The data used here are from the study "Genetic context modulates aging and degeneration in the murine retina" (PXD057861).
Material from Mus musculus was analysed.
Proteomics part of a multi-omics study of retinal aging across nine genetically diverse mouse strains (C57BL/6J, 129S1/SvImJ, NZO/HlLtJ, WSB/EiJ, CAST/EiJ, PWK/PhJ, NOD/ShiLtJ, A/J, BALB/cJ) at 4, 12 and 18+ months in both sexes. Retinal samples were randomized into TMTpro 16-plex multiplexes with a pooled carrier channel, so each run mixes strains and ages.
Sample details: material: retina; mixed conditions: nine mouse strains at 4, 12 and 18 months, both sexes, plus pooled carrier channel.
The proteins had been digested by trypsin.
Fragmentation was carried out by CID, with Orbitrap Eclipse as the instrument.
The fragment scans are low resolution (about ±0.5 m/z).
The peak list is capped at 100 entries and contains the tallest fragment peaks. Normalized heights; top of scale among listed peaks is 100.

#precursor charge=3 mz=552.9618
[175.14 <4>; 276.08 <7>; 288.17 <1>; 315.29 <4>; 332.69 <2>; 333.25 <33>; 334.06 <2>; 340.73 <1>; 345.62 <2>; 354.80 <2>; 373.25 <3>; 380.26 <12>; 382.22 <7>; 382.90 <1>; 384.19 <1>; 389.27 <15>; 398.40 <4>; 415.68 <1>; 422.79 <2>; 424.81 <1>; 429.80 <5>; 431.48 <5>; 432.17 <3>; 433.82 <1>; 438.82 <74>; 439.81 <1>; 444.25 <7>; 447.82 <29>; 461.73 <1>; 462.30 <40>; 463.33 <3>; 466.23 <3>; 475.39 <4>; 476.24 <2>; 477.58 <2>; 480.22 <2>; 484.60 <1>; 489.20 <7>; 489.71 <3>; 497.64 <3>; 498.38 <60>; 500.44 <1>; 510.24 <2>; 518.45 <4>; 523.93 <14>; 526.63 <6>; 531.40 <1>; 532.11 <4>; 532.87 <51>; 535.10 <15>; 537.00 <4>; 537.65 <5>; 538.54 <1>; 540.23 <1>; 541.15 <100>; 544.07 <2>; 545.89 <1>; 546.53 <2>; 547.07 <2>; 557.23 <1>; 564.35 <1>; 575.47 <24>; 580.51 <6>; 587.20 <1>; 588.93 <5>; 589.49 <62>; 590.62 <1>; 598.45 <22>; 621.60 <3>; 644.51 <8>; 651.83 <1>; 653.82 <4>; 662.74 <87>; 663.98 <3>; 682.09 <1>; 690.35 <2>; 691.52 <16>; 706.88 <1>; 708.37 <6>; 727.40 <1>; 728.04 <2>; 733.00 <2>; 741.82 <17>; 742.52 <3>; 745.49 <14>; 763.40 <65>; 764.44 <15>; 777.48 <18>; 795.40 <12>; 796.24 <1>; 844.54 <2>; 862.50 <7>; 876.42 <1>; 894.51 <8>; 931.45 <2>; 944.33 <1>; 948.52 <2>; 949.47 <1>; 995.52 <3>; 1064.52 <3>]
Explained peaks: 175.14 (y1 +R); 333.25 (y3 +GT); 462.30 (y4 +E); 575.47 (y5 +L); 763.40 (y7 +TS); 382.22 (y7^2); 862.50 (y8 +V); 475.39 (y9^2 +S); 708.37 (b5); 795.40 (b6 +S); 894.51 (b7 +V); 447.82 (b7^2); 995.52 (b8 +T); 498.38 (b8^2); 598.45 (b10^2 +SL); 662.74 (b11^2 +E); 691.52 (b12^2 +G); 741.82 (b13^2 +T); 315.29 (y3-H2O); 444.25 (y4-H2O); 745.49 (y7-H2O); 777.48 (b6-H2O); 438.82 (b7-H2O^2); 532.87 (b9-H2O^2); 589.49 (b10-H2O^2); 463.33 (y4 M+1); 764.44 (y7 M+1); 796.24 (b6 M+1)
Candidate sequences:
1. [TMTpro]-TASGSSVTSLEGTR, 99%
Molecular formula: C61[13C]7H118N18[15N]2O27
Precursor error: -0.9 ppm
Explained intensity: 68%
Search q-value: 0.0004
Protein: Protein NDRG1 (Ndrg1, Q62433)
Residues: 328-341
Protein's organism: Mus musculus
Neutral mass: 1655.864 Da